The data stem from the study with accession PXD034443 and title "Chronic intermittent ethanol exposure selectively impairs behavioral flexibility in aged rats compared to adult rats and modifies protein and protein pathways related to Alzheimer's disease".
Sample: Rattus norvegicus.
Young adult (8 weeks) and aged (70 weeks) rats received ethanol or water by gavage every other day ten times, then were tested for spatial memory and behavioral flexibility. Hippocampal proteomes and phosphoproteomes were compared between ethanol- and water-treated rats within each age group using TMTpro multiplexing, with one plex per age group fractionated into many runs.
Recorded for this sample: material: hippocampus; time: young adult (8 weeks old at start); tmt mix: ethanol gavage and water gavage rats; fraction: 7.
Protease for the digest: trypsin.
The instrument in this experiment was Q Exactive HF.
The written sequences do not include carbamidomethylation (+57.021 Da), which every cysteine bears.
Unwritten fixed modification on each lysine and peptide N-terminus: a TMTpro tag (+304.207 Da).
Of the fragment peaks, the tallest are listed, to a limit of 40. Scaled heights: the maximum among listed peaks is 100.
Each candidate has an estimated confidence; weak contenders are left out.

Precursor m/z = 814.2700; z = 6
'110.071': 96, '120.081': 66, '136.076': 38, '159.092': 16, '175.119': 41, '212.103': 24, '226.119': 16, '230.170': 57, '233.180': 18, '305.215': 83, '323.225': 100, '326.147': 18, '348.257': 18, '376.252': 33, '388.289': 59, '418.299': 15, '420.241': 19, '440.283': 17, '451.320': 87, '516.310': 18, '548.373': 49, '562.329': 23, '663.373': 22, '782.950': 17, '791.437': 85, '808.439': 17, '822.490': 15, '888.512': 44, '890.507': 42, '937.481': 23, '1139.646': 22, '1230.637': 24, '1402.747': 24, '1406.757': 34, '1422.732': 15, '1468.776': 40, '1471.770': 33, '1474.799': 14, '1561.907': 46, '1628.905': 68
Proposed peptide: AWTQVLLGQAEDKAEVDM[Oxidation]DTDAPQVSHKPGGEPK [0.90]
Mods: oxidation on M18 | Precursor mass error: -0.9 ppm | Explained intensity: 43% | Cleavages seen: 9 of 33 | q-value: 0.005
Fragment matches:
| m/z | ion |
|---|---|
| 110.071 | H immonium |
| 159.092 | W immonium |
| 212.103 | internal-PGG |
| 305.215 | cleaved tag |
| 348.257 | a1+ |
| 376.252 | b1+ |
| 451.320 | y1+ |
| 548.373 | y2+ |
| 562.329 | b2+ |
| 663.373 | b3+ |
| 791.437 | b4+ |
| 822.490 | y10++ |
| 888.512 | y6+ |
| 890.507 | b5+ |